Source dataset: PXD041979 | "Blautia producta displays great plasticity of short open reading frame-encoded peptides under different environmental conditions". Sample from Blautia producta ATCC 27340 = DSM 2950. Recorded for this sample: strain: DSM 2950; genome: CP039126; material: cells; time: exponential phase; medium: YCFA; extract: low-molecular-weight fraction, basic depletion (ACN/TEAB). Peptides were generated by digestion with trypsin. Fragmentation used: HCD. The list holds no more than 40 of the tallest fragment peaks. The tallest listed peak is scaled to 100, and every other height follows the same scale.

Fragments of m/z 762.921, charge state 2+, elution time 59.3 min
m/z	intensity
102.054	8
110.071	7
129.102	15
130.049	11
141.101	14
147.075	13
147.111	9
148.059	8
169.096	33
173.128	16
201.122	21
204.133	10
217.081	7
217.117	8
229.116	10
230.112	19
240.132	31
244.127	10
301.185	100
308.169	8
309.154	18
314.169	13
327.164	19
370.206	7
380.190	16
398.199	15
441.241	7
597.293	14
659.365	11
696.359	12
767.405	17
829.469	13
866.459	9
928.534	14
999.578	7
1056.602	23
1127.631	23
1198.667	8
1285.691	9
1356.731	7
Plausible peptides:
1. PAASAAGAVAVTASVPGK (confident, 99%)
Mods: none
Chemical formula: C66H113N19O22
Theoretical neutral mass: 1523.8308 Da
Matched intensity: 83%
Bond coverage: 13 of 17
Protein: Biotin/lipoyl-binding carrier protein (GXM18_01755, A0ABX6J2L0)
Residues: 47-64
Taxon: Blautia producta
Order not shown by the fragments: P1-A2, T12-V15
Assigned peaks:
102.054	8	none
110.071	7	none
129.102	15	y(1)-18
130.049	11	none
141.101	14	a(2)
147.075	13	none
147.111	9	y(1)
148.059	8	none
169.096	33	b(2)
173.128	16	VT-28 internal
201.122	21	VT internal
204.133	10	y(2)
217.081	7	none
217.117	8	none
229.116	10	none
230.112	19	AAS internal
240.132	31	b(3)
244.127	10	none
301.185	100	y(3)
308.169	8	none
309.154	18	b(4)-18
314.169	13	none
327.164	19	b(4)
370.206	7	a(5)
380.190	16	b(5)-18
398.199	15	b(5)
441.241	7	none
597.293	14	b(8)
659.365	11	y(7)
696.359	12	b(9)
767.405	17	b(10)
829.469	13	y(9)
866.459	9	b(11)
928.534	14	y(10)
999.578	7	y(11)
1056.602	23	y(12)
1127.631	23	y(13)
1198.667	8	y(14)
1285.691	9	y(15)
1356.731	7	y(16)